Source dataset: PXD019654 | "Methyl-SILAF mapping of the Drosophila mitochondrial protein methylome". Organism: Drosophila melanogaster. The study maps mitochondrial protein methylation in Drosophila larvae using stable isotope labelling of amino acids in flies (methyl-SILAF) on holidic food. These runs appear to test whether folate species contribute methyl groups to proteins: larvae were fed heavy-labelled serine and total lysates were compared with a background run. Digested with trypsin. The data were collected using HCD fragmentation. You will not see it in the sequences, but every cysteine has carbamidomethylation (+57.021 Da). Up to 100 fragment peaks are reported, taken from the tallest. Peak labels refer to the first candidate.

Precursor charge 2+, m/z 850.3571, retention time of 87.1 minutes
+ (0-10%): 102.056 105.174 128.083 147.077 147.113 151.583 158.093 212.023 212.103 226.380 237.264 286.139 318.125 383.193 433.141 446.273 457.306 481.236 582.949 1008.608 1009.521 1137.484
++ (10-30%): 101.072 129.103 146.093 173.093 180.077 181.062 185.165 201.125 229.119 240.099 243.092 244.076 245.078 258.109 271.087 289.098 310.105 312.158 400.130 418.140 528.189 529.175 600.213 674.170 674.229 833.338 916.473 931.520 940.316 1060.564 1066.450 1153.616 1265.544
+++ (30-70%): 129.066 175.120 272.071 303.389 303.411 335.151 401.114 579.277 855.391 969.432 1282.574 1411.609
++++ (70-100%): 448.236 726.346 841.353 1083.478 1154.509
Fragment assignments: 1154.509 = y9, 1083.478 = y8, 448.236 = y3, 726.346 = y5, 841.353 = p-H2O 2+, 272.071 = b2-NH3, 579.277 = y4, 969.432 = y7, 335.151 = y2, 1411.609 = y11, 175.120 = y1, 1282.574 = y10, 401.114 = b3-NH3, 855.391 = y6, 289.098 = b2, 418.140 = b3, 400.130 = b3-H2O, 529.175 = b4-NH3, 1265.544 = y10-NH3, 271.087 = b2-H2O, 600.213 = b5-NH3, 258.109 = internal EQ, 240.099 = internal EQ-H2O, 1066.450 = y8-NH3, 101.072 = a1, 528.189 = b4-H2O, 1137.484 = y9-NH3, 318.125 = y2-NH3, 102.056 = immonium E, 158.093 = y1-NH3
Peptide call: QCEQANNEFMLCR (confidence 99%)
Calculated mass: 1698.6912 Da; Precursor error: +4.9 ppm; Intensity explained: 68%; Neutral mass: 1698.700 Da; Residues the ladder does not order: Q1-C2